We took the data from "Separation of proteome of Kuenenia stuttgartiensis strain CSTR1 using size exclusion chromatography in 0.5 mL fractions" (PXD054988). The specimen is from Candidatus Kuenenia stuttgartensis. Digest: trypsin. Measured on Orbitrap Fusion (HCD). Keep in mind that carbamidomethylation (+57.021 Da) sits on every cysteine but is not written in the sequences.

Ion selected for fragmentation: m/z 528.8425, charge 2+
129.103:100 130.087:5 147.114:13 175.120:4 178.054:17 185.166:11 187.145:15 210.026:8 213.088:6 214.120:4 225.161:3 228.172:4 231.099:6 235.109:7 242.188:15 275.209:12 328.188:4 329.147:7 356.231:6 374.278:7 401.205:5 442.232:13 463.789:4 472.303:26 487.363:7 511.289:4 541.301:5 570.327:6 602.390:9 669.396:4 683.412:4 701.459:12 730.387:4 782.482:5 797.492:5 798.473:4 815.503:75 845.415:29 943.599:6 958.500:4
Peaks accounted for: 129.103 is y1-H2O, 130.087 is y1-NH3, 147.114 is y1, 214.120 is int. NV, 225.161 is b2-NH3, 228.172 is int. VK, 242.188 is b2, 275.209 is y2, 328.188 is int. VDI, 329.147 is int. NVD, 356.231 is b3, 374.278 is y3, 442.232 is int. NVDI, 463.789 is y8-NH3++, 472.303 is y8++, 487.363 is y4, 570.327 is b5, 602.390 is y5, 683.412 is b6, 701.459 is y6, 782.482 is b7, 797.492 is y7-H2O, 798.473 is y7-NH3, 815.503 is y7, 943.599 is y8
Match: LKNVDIVKK
Confidence: confident
Not ruled out: none
Mods: none | Elemental formula: C48H89N13O13 | Matched intensity: 74% | Bond coverage: 8 of 8 | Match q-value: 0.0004 | Taxon: Kuenenia stuttgartiensis | Measured neutral mass: 1055.670 Da